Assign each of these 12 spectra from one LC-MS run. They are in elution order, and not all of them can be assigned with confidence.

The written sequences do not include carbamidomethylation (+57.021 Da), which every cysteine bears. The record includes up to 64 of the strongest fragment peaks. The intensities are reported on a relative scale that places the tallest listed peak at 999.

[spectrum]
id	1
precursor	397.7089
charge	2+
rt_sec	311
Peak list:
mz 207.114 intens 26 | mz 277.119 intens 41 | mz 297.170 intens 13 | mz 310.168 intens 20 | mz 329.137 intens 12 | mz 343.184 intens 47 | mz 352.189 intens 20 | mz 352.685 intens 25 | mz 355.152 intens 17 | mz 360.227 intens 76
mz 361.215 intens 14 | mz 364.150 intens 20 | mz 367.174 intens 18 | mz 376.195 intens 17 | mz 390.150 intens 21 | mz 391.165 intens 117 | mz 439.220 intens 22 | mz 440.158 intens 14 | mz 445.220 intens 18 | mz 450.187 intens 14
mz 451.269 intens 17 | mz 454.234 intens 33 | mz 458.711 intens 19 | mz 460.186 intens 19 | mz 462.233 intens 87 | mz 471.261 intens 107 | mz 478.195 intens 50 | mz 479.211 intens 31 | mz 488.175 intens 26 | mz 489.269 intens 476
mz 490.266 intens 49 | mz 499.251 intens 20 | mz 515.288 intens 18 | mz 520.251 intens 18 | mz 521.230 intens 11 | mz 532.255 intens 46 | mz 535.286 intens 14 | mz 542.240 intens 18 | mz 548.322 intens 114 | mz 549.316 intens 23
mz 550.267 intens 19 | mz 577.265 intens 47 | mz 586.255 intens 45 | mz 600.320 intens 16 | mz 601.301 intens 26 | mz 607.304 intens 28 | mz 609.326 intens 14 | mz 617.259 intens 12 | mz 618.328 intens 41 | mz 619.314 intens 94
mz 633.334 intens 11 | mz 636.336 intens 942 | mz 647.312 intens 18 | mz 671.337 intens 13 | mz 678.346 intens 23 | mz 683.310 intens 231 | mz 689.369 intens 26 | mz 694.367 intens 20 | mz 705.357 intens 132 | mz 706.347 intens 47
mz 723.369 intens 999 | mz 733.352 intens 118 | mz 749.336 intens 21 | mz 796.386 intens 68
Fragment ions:
- y3 +NVK, 360.227
- y4 +E, 489.269
- y5 +F, 636.336
- y6 +S, 723.369
- y4-H2O, 471.261
- y5-H2O, 618.328
- y5-NH3, 619.314
- y6-H2O, 705.357
- y6-NH3, 706.347
- int FE, 277.119
- int SFE, 364.150
- int SFEN, 478.195
Rank 1: ASFENVK 0.70; something unlisted 0.30
Observed mass: 793.403 Da

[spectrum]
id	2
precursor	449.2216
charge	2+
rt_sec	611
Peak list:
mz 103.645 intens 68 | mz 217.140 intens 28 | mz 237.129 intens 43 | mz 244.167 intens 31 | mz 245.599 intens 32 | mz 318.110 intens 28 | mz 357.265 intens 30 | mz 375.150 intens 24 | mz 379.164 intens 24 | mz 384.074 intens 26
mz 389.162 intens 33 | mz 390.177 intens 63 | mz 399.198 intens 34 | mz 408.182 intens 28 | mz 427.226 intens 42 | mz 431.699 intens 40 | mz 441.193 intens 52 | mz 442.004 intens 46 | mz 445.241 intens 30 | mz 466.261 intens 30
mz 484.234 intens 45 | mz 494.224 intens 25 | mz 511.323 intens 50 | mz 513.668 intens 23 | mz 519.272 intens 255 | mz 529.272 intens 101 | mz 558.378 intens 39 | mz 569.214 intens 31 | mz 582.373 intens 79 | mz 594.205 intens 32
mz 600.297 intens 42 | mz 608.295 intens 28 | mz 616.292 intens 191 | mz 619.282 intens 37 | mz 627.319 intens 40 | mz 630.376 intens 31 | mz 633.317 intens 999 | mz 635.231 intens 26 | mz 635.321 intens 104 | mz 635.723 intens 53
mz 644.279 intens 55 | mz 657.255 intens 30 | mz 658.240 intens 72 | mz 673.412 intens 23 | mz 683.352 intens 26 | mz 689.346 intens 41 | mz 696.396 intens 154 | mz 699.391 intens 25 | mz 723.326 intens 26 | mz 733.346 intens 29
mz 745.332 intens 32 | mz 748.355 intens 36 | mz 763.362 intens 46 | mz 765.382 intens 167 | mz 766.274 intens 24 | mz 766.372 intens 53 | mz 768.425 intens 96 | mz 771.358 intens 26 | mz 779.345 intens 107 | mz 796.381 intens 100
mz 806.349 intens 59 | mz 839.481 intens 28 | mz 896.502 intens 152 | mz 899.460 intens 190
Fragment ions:
- y4, 519.272
- y5 +N, 633.317
- y6 +Y, 796.381
- b3 +TYN, 379.164
- b6 +LCA, 723.326
- y3-NH3, 389.162
- y5-NH3, 616.292
- y6-NH3, 779.345
- y6-NH3++, 390.177
- a2, 237.129
Rank 1: TYNLCAR 0.55; something unlisted 0.45
Observed mass: 896.429 Da

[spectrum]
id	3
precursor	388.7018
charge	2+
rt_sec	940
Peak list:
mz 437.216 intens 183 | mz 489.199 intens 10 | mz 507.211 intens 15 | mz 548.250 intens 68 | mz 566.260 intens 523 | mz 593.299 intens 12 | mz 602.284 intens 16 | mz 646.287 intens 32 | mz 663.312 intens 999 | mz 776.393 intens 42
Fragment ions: nothing assigned
Rank 1: unidentified
Observed mass: 775.389 Da

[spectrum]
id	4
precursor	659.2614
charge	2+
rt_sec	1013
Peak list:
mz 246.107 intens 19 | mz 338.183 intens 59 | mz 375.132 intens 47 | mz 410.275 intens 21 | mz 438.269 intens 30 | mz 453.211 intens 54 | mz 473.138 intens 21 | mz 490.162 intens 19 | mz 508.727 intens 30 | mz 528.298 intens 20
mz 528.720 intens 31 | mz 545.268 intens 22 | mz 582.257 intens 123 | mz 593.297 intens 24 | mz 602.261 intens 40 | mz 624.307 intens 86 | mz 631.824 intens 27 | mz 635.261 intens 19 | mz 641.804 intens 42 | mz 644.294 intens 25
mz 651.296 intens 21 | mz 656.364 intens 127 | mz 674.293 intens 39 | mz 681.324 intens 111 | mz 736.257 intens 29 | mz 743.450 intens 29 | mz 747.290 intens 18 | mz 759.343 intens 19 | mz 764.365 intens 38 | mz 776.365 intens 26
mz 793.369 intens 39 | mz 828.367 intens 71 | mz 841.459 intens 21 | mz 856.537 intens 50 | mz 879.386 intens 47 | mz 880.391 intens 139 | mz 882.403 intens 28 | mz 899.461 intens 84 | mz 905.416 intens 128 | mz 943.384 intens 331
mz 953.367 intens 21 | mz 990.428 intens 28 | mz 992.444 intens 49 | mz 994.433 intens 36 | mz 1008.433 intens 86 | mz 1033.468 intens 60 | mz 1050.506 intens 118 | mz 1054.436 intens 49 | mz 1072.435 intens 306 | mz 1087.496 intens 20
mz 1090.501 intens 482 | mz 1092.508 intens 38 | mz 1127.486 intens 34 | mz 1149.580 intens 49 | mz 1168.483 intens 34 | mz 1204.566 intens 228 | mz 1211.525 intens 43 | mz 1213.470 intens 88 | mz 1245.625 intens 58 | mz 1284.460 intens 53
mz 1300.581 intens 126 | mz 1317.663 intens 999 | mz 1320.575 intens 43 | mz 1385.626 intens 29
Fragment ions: nothing assigned
Rank 1: not identified
Observed mass: 1316.508 Da

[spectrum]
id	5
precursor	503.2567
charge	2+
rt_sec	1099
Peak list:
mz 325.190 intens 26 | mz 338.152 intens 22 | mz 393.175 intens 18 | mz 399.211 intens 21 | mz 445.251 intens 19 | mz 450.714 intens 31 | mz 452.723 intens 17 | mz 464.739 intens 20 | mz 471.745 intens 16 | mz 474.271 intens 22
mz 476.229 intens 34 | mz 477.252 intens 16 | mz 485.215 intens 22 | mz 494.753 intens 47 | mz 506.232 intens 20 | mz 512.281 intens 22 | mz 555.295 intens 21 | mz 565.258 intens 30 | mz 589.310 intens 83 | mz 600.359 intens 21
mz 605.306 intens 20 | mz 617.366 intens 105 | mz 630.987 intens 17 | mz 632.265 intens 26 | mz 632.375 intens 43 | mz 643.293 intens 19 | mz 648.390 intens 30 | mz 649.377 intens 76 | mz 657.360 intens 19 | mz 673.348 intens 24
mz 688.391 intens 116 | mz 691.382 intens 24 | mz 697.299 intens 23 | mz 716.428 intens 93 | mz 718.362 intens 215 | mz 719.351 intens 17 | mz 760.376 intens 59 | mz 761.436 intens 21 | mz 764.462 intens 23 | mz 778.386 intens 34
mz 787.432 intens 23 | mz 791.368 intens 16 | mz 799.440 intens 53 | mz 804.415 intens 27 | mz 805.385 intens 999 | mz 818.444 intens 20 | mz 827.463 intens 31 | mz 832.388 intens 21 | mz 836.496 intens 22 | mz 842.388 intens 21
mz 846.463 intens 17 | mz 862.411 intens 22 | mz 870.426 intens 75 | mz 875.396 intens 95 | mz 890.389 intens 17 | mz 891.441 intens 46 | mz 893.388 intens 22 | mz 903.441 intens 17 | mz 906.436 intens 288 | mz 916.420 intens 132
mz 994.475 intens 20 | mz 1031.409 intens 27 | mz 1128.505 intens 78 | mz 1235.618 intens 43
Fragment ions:
- y3 +WDR, 476.229
- y4 +L, 589.310
- y5 +E, 718.362
- y6 +S, 805.385
- y7 +T, 906.436
- b5-H2O, 512.281
Rank 1: VTSELWDR 0.90
Precursor mass error: +6.1 ppm; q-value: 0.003; Observed mass: 1004.499 Da

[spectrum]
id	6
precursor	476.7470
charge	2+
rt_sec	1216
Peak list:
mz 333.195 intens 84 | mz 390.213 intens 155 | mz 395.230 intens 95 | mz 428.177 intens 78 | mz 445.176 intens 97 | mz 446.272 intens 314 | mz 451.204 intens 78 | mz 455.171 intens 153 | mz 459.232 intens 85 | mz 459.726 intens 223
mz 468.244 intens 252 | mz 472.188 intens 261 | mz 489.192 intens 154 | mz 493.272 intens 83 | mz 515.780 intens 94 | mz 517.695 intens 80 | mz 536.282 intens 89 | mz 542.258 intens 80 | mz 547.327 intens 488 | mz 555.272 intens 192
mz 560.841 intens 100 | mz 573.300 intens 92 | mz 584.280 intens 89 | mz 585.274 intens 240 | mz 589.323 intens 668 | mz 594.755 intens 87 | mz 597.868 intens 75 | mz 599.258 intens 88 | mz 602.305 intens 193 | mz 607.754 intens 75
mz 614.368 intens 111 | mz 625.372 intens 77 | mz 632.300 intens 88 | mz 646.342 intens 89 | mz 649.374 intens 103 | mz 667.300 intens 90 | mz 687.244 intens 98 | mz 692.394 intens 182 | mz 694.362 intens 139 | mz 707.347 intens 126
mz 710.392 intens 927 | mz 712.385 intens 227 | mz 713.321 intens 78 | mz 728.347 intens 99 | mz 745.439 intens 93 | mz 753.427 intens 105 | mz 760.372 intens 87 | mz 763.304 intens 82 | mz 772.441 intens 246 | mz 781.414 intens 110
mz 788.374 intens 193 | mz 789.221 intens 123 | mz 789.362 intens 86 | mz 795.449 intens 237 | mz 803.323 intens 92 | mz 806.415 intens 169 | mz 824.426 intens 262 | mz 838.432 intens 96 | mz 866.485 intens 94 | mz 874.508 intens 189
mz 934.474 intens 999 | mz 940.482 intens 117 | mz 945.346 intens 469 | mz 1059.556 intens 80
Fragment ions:
- y2 +WK, 333.195
- y3 +L, 446.272
- y4 +T, 547.327
- y5 +Y, 710.392
- y6 +N, 824.426
- y5-H2O, 692.394
- y6-H2O, 806.415
- b5-H2O, 602.305
- b6-H2O, 788.374
- b6-NH3, 789.362
- p-NH3++, 468.244
Rank 1: QNYTLWK 0.85; something unlisted 0.15
Precursor mass error: -2.1 ppm; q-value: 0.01; Observed mass: 951.479 Da

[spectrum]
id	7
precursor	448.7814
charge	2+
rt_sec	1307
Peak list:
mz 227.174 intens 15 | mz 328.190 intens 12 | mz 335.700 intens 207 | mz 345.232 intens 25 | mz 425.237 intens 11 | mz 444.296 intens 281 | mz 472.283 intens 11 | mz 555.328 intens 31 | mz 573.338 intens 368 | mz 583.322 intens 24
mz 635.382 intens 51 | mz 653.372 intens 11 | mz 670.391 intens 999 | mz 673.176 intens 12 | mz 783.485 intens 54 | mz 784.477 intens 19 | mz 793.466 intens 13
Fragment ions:
- y4, 444.296
- y5 +E, 573.338
- y6 +P, 670.391
- y6++, 335.700
- b2 +LL, 227.174
- y5-H2O, 555.328
- y6-NH3, 653.372
- int EVV, 328.190
Rank 1: LLPEVVAR 0.90
Precursor mass error: -1.0 ppm; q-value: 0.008; Observed mass: 895.548 Da

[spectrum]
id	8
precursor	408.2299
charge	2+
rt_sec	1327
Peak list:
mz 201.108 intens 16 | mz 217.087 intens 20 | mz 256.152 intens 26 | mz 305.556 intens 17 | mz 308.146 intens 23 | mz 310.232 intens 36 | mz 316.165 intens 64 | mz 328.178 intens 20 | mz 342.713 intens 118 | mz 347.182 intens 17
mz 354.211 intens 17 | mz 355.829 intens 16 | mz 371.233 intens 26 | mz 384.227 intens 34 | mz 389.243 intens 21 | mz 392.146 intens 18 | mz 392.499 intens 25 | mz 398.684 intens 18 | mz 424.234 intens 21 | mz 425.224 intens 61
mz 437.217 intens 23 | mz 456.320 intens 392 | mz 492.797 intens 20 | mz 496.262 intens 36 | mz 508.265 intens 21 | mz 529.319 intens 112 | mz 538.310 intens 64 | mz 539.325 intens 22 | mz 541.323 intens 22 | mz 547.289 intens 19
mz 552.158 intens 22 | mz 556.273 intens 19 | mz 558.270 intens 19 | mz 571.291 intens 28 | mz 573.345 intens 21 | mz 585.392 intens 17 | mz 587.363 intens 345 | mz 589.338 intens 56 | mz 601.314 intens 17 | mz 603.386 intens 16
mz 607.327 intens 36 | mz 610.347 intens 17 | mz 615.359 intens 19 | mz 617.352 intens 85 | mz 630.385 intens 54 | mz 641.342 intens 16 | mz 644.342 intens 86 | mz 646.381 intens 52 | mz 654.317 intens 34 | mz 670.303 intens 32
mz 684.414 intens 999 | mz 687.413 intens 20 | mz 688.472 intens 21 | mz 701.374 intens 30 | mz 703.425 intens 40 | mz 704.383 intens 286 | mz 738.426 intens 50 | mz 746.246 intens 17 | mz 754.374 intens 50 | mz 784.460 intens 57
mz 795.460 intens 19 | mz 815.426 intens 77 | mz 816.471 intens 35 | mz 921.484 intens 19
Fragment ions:
- y4, 456.320
- y5 +M, 587.363
- y6 +P, 684.414
- y6++, 342.713
- b5, 556.273
- a2, 201.108
- int PMPV, 425.224
- int PMPVI, 538.310
Rank 1: MPMPVIK 0.50; something unlisted 0.50
Observed mass: 814.445 Da

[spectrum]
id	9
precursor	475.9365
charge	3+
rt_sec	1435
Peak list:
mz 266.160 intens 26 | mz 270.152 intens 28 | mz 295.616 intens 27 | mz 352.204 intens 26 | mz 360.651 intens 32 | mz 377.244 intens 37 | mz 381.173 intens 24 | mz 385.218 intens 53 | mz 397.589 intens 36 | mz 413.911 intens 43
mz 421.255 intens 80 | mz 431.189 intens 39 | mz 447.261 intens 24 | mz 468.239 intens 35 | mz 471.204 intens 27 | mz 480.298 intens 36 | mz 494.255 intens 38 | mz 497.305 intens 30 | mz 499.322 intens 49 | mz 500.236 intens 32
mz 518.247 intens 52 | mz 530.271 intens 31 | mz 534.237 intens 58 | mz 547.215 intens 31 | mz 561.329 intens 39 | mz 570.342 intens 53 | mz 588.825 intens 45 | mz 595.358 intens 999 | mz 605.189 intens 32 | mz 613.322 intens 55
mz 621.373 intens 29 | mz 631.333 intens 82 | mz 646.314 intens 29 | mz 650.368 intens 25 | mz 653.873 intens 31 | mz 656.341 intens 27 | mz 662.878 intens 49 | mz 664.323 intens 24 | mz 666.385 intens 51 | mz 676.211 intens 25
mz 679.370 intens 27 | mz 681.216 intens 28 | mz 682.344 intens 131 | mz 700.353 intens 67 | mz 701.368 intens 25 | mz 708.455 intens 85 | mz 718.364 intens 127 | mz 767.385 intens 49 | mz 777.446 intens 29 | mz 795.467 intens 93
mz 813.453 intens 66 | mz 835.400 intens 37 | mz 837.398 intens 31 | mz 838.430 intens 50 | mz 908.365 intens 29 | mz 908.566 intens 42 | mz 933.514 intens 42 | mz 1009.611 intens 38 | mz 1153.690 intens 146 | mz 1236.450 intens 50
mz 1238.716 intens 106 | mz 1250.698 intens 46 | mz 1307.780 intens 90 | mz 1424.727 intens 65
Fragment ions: nothing assigned
Rank 1: unknown
Observed mass: 1424.788 Da

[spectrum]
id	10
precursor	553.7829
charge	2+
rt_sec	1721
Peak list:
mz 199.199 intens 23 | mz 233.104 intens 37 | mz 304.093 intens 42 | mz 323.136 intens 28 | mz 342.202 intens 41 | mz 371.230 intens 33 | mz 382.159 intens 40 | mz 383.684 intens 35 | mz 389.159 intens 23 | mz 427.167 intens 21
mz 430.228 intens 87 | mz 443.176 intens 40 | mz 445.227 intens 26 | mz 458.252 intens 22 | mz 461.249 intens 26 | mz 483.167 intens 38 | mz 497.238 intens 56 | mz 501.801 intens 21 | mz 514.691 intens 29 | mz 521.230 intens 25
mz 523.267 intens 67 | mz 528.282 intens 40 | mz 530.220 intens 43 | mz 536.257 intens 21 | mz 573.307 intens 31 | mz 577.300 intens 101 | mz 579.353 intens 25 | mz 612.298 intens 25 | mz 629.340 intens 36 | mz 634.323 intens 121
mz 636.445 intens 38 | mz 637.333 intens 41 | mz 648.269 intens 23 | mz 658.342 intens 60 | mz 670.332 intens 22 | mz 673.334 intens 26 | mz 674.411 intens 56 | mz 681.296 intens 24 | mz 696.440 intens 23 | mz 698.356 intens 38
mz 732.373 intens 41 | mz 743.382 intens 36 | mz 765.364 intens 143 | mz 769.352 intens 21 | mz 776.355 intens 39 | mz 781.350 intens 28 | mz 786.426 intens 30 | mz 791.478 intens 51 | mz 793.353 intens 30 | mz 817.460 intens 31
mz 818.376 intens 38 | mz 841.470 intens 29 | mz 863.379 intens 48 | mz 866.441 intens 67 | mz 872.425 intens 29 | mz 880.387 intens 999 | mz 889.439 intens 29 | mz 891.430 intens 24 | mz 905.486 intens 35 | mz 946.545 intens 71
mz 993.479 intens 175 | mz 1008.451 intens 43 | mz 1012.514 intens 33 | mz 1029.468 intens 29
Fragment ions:
- y4, 430.228
- y5 +F, 577.300
- y6 +G, 634.323
- y7 +M, 765.364
- y8 +D, 880.387
- y9 +I, 993.479
- y9++, 497.238
- b3 +LID, 342.202
Rank 1: LIDMGFPADK 0.98
Precursor mass error: +3.1 ppm; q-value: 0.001; Observed mass: 1105.551 Da

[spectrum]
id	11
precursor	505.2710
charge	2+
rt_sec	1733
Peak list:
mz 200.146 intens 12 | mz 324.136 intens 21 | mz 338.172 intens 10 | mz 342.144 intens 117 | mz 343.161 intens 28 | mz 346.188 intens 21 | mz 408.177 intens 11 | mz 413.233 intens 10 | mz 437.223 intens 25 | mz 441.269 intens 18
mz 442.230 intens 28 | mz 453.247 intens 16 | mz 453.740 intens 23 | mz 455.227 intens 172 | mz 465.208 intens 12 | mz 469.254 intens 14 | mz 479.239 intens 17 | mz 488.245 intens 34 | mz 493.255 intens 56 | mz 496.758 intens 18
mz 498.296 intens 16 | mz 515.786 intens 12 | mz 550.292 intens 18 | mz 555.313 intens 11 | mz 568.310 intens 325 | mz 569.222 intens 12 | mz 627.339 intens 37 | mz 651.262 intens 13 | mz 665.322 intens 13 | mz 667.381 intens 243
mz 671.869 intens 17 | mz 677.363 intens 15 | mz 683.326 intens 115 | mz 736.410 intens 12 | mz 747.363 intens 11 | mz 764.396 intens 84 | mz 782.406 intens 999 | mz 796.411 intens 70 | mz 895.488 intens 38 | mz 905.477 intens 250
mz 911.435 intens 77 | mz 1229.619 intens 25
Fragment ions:
- y6, 667.381
- y7 +D, 782.406
- y8 +I, 895.488
- b3 +NID, 343.161
- y7-H2O, 764.396
- p-NH3++, 496.758
Rank 1: NIDAAYSKK 0.45; something unlisted 0.55
Observed mass: 1008.527 Da

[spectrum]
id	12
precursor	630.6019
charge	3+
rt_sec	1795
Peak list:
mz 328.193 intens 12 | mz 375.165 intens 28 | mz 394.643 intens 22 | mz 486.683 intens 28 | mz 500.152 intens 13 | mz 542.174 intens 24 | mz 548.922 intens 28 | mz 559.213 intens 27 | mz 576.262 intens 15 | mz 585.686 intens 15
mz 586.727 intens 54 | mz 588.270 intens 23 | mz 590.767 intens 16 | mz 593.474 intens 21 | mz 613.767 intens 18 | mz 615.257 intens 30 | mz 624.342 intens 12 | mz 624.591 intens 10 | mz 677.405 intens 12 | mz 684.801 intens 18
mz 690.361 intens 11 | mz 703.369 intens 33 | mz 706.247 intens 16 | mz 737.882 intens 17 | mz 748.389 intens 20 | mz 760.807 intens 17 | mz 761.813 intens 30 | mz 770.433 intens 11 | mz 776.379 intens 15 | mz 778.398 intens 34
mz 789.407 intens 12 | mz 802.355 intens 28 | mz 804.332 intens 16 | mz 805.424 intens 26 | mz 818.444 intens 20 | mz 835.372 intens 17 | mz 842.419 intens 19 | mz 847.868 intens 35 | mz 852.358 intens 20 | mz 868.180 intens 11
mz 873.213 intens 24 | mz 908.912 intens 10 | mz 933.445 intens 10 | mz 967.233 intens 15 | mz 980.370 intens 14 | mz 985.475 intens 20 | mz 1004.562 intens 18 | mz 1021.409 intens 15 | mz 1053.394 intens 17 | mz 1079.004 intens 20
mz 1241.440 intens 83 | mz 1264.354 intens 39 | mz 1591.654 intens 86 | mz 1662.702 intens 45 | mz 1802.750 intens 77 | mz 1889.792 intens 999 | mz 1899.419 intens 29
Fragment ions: nothing assigned
Rank 1: not identified
Observed mass: 1888.784 Da

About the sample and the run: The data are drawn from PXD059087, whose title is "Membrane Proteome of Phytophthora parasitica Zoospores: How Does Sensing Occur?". This one is from Phytophthora nicotianae. The protease used was trypsin. The peptides were measured on timsTOF Pro.